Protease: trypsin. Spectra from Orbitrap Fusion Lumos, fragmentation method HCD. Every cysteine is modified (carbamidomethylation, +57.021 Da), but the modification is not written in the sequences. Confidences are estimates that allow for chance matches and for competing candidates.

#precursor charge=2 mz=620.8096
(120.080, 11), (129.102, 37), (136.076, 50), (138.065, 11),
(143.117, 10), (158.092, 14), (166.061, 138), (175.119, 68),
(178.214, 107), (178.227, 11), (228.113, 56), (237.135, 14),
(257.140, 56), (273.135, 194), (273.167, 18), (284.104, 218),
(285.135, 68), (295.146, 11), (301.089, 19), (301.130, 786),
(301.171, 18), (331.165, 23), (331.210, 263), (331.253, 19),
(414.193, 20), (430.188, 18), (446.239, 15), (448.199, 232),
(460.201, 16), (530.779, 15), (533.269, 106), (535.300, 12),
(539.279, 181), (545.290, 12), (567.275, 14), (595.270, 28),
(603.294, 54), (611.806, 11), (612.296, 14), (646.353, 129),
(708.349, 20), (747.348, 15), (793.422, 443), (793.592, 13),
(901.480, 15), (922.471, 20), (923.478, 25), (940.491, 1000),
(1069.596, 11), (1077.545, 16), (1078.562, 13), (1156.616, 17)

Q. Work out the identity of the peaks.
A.
imm(F): 120.080
imm(Y): 136.076
y1-NH3: 158.092
y1: 175.119
int(HF-CO): 257.140
a2: 273.135
int(HF): 285.135
int(FF): 295.146
b2: 301.130
y3: 331.210
b3-H2O: 430.188
y4: 446.239
b3: 448.199
y5: 533.269
y9(2+): 539.279
int(HFFI): 545.290
a4: 567.275
b4: 595.270
precursor-H2O(2+): 611.806
precursor-NH3(2+): 612.296
y6: 646.353
b5: 708.349
y7: 793.422
y8: 940.491
y9: 1077.545

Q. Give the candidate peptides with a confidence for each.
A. YHFFISDGVR, 0.99

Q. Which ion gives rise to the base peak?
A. Ion: y8. m/z: 940.491. Corresponds to the last 8 residues (FFISDGVR), charge 1+.